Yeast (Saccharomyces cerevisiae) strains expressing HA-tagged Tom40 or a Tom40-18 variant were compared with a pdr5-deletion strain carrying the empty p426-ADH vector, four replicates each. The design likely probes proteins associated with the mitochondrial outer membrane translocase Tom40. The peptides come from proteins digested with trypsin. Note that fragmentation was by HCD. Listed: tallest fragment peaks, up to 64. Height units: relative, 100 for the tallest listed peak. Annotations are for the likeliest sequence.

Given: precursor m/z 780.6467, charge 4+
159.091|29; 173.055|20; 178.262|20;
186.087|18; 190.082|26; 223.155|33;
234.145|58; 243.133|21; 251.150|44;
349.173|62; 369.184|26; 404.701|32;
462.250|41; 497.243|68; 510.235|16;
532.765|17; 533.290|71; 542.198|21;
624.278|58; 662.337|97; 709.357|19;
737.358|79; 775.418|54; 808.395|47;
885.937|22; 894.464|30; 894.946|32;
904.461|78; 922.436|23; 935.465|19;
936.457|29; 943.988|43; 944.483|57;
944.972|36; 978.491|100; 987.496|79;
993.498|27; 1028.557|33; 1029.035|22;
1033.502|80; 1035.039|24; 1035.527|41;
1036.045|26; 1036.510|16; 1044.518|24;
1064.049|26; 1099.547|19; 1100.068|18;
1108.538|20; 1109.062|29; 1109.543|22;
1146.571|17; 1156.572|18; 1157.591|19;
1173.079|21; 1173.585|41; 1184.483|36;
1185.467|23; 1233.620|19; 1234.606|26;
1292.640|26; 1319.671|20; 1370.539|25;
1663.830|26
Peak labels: 234.145 = y2, 349.173 = y3, 462.250 = y4, 533.290 = y5, 662.337 = y6, 775.418 = y7, 904.461 = y8, 1033.502 = y9, 1146.571 = y10, 1233.620 = y11, 1663.830 = y15, 1064.049 = y20^2, 251.150 = b2, 510.235 = b5, 624.278 = b7, 737.358 = b8, 369.184 = b8^2, 808.395 = b9, 404.701 = b9^2, 922.436 = b10, 497.243 = b11^2, 532.765 = b12^2, 1319.671 = b15, 943.988 = b20^2, 987.496 = b21^2, 1173.079 = b24^2, 885.937 = b19-NH3^2, 935.465 = b20-NH3^2, 978.491 = b21-H2O^2, 1035.039 = b22-H2O^2, 1035.527 = b22-NH3^2, 1099.547 = b23-H2O^2, 223.155 = a2, 173.055 = internal GD, 186.087 = internal AN, 243.133 = internal IE, 944.483 = b20^2 isotope, 1173.585 = b24^2 isotope
Best hit: HISGDGGLANAAAIAHPSFVSIEEIEAIDSK
Chance of being right: 99%
Modifications: none
Theoretical neutral mass: 3118.5571 Da
Mass error: +0.2 ppm
Termini: one end was not made by the enzyme
Order not fixed by the main ion series: H1-I2, S3-D5, A13-A15, P17-V20, S30-K31